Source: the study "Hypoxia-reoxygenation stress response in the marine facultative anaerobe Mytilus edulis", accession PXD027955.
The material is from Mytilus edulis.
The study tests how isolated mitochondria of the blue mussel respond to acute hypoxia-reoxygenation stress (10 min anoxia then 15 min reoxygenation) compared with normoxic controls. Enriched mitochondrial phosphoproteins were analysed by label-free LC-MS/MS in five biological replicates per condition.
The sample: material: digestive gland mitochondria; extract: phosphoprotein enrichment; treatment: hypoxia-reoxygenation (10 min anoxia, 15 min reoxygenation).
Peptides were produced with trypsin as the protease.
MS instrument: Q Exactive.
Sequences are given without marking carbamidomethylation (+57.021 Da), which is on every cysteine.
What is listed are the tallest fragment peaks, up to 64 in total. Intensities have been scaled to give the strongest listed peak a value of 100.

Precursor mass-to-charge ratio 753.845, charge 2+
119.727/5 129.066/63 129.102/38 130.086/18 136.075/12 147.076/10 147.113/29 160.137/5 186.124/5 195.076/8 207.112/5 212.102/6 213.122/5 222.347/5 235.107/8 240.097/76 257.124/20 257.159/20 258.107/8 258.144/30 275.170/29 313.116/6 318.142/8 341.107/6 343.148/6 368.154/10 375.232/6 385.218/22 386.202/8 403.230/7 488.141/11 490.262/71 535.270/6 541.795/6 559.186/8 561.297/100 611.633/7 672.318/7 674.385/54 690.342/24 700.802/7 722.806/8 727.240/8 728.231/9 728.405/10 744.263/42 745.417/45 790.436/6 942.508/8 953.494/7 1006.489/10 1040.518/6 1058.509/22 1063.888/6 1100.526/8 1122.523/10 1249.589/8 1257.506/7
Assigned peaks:
147.113  y1 +K
275.170  y2 +Q
403.230  y3 +Q
490.262  y4 +S
561.297  y5 +A
674.385  y6 +L
745.417  y7 +A
1006.489  y9 +NM(ox)
1249.589  y11 +QD
258.107  b2 +EQ
129.102  y1-18
130.086  y1-17
257.159  y2-18
258.144  y2-17
385.218  y3-18
386.202  y3-17
240.097  b2-18
368.154  b3-18
744.263  b6-18
257.124  int(QQ)
Proposed sequence: EQQDNM(ox)ALASQQK
Match probability: 99%
Modified residues: oxidation on M6 | Molecular formula: C59H99N19O25S | Calculated monoisotopic mass: 1505.6780 Da | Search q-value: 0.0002 | Measured neutral mass: 1505.675 Da